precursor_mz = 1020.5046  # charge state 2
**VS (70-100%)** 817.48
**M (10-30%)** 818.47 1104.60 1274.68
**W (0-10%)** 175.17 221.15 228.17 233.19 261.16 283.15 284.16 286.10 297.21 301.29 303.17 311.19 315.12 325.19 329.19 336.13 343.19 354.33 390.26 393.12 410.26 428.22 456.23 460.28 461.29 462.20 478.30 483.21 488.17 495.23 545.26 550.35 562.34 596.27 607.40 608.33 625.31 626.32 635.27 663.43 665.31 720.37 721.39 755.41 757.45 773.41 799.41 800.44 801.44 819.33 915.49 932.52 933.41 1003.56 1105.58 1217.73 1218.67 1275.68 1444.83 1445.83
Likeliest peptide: LFYGDGLGLTADPGTTASQR [very strong]
Mods: none
Molecular formula: C89H138N24O31
Monoisotopic mass: 2038.9960 Da
Precursor mass error: -0.7 ppm
Share of listed intensity explained: 76%
Bond coverage: 14 of 19
From protein: VOC domain-containing protein (CHLRE_09g400293v5, A0A2K3DEY0)
Position in protein: 129-148
Organism: Chlamydomonas reinhardtii
Neutral mass: 2038.995 Da
Order not shown by the fragments: L1-F2, Y3-D5, G6-L7, S18-Q19
Fragment assignments:
- y8, 817.48
- y8 M+1, 818.47
- y13, 1274.68
- y11, 1104.60
- a2, 233.19
- y13 M+1, 1275.68
- y8-NH3, 800.44
- y4, 461.29
- y10, 1003.56
- b2, 261.16
- y8-H2O, 799.41
- y1, 175.17
- y9, 932.52
- y5, 562.34
- y12, 1217.73
- y15, 1444.83
- y8-NH3 M+1, 801.44
- y11 M+1, 1105.58
- a6, 625.31
- y4 M+1, 462.20
- y7, 720.37
- y12 M+1, 1218.67
- y3, 390.26
- y6, 663.43
- y15 M+1, 1445.83
- y9 M+1, 933.41

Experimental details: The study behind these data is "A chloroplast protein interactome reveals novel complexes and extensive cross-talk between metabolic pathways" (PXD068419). The biological material was derived from Chlamydomonas reinhardtii. The sample: material: cells; genotype: expressing Venus-3xFLAG-tagged chloroplast protein; treatment: anti-FLAG affinity purification; medium: TP medium, air bubbling, 150 umol photons m-2 s-1 light; extract: FLAG pull-down eluate, in-gel tryptic digest. Cleaved with trypsin. The instrument used was Orbitrap Fusion Lumos. Fragments were measured at unit resolution, so match them within 0.5 m/z.